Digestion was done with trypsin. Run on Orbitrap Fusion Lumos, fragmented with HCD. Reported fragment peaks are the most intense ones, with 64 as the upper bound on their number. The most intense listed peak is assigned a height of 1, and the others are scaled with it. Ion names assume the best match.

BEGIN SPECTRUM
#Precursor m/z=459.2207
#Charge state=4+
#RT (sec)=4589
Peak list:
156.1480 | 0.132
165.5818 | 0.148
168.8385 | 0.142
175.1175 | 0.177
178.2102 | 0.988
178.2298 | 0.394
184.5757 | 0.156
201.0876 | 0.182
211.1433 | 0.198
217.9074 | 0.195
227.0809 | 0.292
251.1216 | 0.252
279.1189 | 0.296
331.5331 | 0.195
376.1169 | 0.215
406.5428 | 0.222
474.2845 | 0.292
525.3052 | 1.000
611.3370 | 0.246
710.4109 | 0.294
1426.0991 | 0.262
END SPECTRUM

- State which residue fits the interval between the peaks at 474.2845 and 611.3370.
  The peaks are 137.0525 apart, matching histidine (H) with residue mass 137.0589.

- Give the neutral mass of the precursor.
  Subtract 1.00728 from the m/z and multiply the result by 4: 1832.854 Da.

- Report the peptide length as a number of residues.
  Peptide length = 13 residues.

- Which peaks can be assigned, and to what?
  175.1175 [y1], 474.2845 [y3], 611.3370 [y4], 710.4109 [y5], 525.3052 [y7^2], 279.1189 [b2], 251.1216 [a2], 376.1169 [int(MED)]

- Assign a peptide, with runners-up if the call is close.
  FMEDMMPK[GG]VHWLR
Assignment confidence: secure

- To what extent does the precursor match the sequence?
  Calculation gives m/z 459.2204, hence an error of +0.7 ppm.